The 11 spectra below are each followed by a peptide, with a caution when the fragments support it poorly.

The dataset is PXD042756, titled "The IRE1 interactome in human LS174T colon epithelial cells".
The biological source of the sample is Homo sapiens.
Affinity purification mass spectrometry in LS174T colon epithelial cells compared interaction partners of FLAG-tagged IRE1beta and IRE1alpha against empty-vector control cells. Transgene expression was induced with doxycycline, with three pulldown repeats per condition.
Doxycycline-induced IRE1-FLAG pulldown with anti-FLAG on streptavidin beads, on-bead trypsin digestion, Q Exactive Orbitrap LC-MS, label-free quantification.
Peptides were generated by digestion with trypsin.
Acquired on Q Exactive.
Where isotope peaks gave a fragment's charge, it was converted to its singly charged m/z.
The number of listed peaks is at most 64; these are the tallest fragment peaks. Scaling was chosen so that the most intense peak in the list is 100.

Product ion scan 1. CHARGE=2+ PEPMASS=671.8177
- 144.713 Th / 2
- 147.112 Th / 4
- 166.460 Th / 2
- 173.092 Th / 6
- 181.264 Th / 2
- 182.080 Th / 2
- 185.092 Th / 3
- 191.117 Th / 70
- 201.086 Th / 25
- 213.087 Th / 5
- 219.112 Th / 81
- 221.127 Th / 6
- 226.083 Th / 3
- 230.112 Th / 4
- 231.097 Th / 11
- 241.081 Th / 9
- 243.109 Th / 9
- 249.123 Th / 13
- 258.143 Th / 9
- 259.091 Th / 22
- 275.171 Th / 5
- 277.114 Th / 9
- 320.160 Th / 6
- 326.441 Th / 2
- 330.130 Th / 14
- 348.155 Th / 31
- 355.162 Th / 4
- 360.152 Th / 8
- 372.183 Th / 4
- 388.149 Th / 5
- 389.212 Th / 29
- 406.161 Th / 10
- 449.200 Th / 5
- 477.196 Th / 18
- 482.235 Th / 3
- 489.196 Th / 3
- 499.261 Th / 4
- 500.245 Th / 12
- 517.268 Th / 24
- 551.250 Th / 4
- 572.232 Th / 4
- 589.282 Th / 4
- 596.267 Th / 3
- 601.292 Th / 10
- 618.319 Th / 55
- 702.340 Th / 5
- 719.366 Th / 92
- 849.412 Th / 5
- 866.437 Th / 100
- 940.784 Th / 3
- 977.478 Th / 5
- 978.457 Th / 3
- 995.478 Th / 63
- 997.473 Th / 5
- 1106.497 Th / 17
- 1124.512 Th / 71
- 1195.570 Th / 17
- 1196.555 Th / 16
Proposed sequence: FAEEFTTQNQK
Conf.: secure, 99%
Assignments: y1 147.112; int(AE-CO) 173.092; a2 191.117; int(AE) 201.086; b2 219.112; int(FT-CO) 221.127; int(TQ) 230.112; int(EE-CO) 231.097; int(EE-H2O) 241.081; int(QN) 243.109; int(FT) 249.123; y2-NH3 258.143; int(EE) 259.091; y2 275.171; a3 320.160; int(AEE) 330.130; b3 348.155; y3-NH3 372.183; int(EEF-H2O) 388.149; y3 389.212; int(EEF) 406.161; a4 449.200; b4 477.196; y4-H2O 499.261; y4-NH3 500.245; y4 517.268; y10-H2O++ 589.282; y5-NH3 601.292; y5 618.319; y6-NH3 702.340; y6 719.366; y7-NH3 849.412; y7 866.437; y8-H2O 977.478; y8-NH3 978.457; y8 995.478; y9-H2O 1106.497; y9 1124.512; y10 1195.570

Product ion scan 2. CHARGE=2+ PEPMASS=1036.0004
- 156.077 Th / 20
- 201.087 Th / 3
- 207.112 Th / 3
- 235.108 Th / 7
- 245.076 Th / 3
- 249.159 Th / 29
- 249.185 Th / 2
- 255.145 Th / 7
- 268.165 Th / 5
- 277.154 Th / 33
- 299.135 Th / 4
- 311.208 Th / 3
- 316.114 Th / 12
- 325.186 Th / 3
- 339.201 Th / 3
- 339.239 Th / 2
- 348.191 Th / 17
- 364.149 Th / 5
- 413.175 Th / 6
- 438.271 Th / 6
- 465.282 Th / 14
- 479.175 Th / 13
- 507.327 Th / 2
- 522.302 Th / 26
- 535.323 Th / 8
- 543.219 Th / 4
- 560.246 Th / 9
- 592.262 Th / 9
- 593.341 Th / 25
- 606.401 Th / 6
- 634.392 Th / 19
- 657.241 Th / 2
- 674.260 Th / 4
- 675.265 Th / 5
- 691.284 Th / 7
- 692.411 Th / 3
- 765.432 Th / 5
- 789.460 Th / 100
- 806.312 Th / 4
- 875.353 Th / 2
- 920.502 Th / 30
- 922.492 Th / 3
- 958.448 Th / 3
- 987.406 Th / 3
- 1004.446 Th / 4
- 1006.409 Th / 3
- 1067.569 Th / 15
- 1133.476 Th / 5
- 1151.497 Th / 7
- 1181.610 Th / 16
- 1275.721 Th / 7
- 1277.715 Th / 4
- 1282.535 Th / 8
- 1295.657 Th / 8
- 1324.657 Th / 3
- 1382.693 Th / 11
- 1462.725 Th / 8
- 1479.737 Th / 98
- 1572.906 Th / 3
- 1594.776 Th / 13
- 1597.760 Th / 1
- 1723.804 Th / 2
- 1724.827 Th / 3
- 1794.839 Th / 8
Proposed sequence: IYAEDPSNNFMPVAGPLVH
Conf.: secure, 99%
Assignments: y1 156.077; int(AE) 201.087; int(YA-CO) 207.112; int(YA) 235.108; int(ED) 245.076; a2 249.159; y2 255.145; int(PVA) 268.165; b2 277.154; int(PSN) 299.135; int(AED) 316.114; int(PVAG) 325.186; int(AGPL) 339.201; b3 348.191; int(YAE) 364.149; int(PSNN) 413.175; y4 465.282; int(YAED) 479.175; y5 522.302; int(PVAGPL) 535.323; int(PSNNF) 560.246; b5 592.262; y6 593.341; int(PSNNFM) 691.284; y7 692.411; y8 789.460; y9 920.502; b9-NH3 987.406; y10 1067.569; b10-H2O 1133.476; b10 1151.497; y11 1181.610; b11 1282.535; y12 1295.657; y13 1382.693; y14-NH3 1462.725; y14 1479.737; y15 1594.776; y16 1723.804; y17 1794.839

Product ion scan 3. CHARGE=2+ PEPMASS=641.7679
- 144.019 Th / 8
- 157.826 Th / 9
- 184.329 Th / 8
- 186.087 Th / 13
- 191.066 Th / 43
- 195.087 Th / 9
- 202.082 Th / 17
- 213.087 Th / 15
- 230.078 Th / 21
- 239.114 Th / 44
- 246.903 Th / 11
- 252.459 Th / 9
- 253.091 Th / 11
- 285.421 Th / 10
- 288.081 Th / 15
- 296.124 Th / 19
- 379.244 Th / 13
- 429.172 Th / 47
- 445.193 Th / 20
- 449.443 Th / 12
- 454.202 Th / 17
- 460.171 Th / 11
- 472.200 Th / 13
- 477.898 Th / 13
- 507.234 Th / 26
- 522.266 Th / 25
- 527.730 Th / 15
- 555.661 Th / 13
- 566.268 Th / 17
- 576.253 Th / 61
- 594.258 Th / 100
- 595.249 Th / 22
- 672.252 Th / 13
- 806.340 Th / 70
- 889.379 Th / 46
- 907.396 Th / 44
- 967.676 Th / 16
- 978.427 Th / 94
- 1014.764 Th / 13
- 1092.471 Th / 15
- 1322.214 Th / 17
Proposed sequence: HTGPNSPDTANDG
Conf.: secure, 99%
Assignments: int(AN) 186.087; y2 191.066; int(NS) 202.082; int(PD) 213.087; int(ND) 230.078; b2 239.114; y3-NH3 288.081; b9-H2O++ 445.193; b9++ 454.202; y5-NH3 460.171; b5 507.234; a6 566.268; b6-H2O 576.253; b6 594.258; b12-H2O++ 595.249; y7-NH3 672.252; b8 806.340; b9-H2O 889.379; b9 907.396; b10 978.427; b11 1092.471

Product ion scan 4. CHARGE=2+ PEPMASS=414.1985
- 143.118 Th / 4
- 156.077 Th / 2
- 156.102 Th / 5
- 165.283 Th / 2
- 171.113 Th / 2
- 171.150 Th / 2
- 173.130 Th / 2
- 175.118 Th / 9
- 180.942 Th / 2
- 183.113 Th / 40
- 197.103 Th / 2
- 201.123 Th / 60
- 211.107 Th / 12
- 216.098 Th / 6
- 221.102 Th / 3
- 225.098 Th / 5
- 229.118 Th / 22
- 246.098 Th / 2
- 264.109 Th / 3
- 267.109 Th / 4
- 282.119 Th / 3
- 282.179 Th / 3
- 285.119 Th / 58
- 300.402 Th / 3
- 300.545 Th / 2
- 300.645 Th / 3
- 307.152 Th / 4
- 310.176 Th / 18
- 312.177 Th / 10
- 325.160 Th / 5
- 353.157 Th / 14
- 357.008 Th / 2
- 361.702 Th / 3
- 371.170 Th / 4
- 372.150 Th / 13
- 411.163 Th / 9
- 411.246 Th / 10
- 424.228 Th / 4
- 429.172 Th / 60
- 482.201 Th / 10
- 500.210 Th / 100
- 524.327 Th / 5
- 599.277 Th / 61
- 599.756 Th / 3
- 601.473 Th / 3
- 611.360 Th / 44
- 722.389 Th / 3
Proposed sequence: EVVAGSHE
Conf.: secure, 99%
Assignments: int(VA-CO) 143.118; int(VA) 171.113; int(SH-CO) 197.103; a2 201.123; b2-H2O 211.107; int(AGS) 216.098; int(SH) 225.098; b2 229.118; int(GSH-H2O) 264.109; y2-H2O 267.109; int(GSH) 282.119; y2 285.119; b3-H2O 310.176; int(AGSH) 353.157; y3 372.150; y4-H2O 411.163; y4 429.172; y5-H2O 482.201; y5 500.210; y6 599.277

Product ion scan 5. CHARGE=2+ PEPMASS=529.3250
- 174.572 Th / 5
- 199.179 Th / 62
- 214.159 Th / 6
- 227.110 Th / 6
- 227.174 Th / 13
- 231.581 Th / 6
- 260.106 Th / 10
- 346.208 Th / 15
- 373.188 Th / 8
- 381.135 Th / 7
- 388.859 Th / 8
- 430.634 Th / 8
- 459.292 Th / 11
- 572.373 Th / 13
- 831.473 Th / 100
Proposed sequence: LIMQLLAGAK
Conf.: probable, 90%
Assignments: a2 199.179; b2 227.174; int(MQ) 260.106; y4 346.208; int(IMQ) 373.188; y5 459.292; y6 572.373; y8 831.473

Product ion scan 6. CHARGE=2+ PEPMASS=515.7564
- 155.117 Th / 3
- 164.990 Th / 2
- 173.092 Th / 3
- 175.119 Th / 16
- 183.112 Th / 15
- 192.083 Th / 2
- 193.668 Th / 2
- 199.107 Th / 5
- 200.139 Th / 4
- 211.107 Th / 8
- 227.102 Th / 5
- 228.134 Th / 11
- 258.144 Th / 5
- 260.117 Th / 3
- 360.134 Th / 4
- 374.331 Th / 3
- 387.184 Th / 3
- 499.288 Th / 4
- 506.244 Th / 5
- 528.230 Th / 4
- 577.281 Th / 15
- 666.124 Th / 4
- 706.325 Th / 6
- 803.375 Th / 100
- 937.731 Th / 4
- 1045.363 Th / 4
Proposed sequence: LNPEATEEK
Conf.: secure, 99%
Assignments: int(AT) 173.092; int(PE-CO) 199.107; a2 200.139; b2-NH3 211.107; int(PE) 227.102; b2 228.134; y2-H2O 258.144; y3-H2O 387.184; y4 506.244; int(PEATE) 528.230; y5 577.281; y6 706.325; y7 803.375

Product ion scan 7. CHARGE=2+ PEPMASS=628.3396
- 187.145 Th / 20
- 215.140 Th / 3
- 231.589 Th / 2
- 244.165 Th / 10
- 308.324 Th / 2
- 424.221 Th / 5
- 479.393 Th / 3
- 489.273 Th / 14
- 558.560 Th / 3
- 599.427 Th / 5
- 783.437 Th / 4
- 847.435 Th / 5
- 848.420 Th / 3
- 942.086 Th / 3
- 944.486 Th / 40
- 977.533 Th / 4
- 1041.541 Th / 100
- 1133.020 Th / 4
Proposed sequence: unknown

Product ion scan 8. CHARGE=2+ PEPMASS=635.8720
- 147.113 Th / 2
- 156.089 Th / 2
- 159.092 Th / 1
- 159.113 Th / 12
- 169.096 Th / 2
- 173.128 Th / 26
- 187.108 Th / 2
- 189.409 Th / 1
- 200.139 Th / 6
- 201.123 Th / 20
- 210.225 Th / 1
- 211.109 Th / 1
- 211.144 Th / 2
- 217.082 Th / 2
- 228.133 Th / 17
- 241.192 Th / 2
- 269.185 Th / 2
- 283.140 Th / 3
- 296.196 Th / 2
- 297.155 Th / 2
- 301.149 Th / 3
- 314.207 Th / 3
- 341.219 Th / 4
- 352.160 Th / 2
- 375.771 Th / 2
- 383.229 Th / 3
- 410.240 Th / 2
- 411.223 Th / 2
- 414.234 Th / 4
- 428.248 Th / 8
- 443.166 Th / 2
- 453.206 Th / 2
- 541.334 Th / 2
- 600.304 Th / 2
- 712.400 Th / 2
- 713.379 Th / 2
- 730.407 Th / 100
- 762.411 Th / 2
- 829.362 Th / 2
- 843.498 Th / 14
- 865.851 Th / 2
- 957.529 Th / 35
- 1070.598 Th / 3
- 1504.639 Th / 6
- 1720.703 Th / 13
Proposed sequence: SLINLPANSTIK
Conf.: probable, 90%
Assignments: y1 147.113; int(PA) 169.096; a2 173.128; int(IN-CO) 200.139; b2 201.123; int(LP) 211.144; int(IN) 228.133; int(PAN) 283.140; b3-H2O 296.196; b3 314.207; int(LIN) 341.219; b4-H2O 410.240; b4-NH3 411.223; b4 428.248; b5 541.334; y7-H2O 712.400; y7-NH3 713.379; y7 730.407; y8 843.498; y9 957.529

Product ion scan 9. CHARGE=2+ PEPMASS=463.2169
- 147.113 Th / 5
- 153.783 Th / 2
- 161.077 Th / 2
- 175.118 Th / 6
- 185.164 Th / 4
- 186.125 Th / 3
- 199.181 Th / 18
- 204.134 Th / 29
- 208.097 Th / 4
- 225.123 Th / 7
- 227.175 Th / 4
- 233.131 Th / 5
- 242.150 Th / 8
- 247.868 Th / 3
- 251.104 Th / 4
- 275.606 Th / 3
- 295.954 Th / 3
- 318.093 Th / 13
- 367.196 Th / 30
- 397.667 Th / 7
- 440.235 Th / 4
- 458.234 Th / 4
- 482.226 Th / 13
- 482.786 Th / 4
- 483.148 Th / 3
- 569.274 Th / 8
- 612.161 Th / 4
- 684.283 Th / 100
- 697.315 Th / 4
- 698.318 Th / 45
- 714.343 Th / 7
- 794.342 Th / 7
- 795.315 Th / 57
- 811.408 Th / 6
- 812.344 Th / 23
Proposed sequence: IQSDDYGK
Conf.: secure, 99%
Assignments: y1 147.113; y2-H2O 186.125; y2 204.134; b2-NH3 225.123; b2 242.150; int(SDD) 318.093; y3 367.196; y7-H2O++ 397.667; y4 482.226; y6 684.283; y7-NH3 795.315; y7 812.344

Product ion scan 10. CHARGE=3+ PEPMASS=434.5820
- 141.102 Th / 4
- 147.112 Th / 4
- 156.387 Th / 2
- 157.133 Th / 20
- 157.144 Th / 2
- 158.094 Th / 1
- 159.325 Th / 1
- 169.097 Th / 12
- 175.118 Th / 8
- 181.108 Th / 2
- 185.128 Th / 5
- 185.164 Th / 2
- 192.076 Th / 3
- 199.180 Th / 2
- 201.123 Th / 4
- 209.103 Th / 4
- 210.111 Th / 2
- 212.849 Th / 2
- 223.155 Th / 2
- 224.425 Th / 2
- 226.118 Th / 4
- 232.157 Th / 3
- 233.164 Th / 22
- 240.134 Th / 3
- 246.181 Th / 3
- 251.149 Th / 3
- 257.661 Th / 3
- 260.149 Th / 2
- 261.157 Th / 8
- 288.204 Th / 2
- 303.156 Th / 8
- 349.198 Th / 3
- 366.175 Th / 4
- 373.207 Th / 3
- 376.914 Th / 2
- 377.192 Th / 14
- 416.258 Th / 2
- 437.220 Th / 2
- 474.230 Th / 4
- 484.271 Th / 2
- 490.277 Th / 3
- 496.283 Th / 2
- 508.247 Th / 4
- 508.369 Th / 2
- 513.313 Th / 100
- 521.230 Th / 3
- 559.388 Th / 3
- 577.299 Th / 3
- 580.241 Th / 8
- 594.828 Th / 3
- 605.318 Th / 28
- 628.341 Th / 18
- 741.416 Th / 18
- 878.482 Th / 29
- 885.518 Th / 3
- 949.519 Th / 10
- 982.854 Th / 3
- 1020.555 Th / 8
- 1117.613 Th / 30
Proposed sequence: IAPAAHLDPQLR
Conf.: secure, 99%
Assignments: int(AP-CO) 141.102; a2 157.133; y1-NH3 158.094; int(AP) 169.097; y1 175.118; int(AH-CO) 181.108; b2 185.128; int(AH) 209.103; int(HL-CO) 223.155; int(PQ) 226.118; int(APA) 240.134; int(HL) 251.149; y2 288.204; int(HLD) 366.175; y10+++ 373.207; int(PAAH) 377.192; y3 416.258; int(PAAHL) 490.277; y4-NH3 496.283; y4 513.313; y11++ 594.828; y5 628.341; y6 741.416; y7 878.482; y8 949.519; y9 1020.555; y10 1117.613

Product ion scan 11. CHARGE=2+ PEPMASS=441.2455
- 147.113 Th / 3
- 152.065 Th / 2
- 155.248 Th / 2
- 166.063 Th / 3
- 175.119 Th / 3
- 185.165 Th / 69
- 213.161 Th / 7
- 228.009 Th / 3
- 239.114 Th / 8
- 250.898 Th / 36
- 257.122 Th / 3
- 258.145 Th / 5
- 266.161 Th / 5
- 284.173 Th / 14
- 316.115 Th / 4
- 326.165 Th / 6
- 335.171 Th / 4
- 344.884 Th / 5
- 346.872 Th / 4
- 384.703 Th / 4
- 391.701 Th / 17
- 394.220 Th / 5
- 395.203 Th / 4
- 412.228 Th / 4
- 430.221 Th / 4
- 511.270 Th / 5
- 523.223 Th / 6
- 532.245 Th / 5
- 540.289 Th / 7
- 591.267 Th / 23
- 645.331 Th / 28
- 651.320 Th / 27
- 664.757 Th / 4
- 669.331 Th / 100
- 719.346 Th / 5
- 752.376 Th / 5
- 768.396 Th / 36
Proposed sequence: LVEQQHK
Conf.: secure, 99%
Assignments: y1 147.113; a2 185.165; b2 213.161; y2-H2O 266.161; y2 284.173; y5-H2O++ 326.165; y5++ 335.171; y6++ 384.703; y3-H2O 394.220; y3-NH3 395.203; y3 412.228; int(EQQH) 523.223; y4 540.289; y5-H2O 651.320; y5 669.331; y6 768.396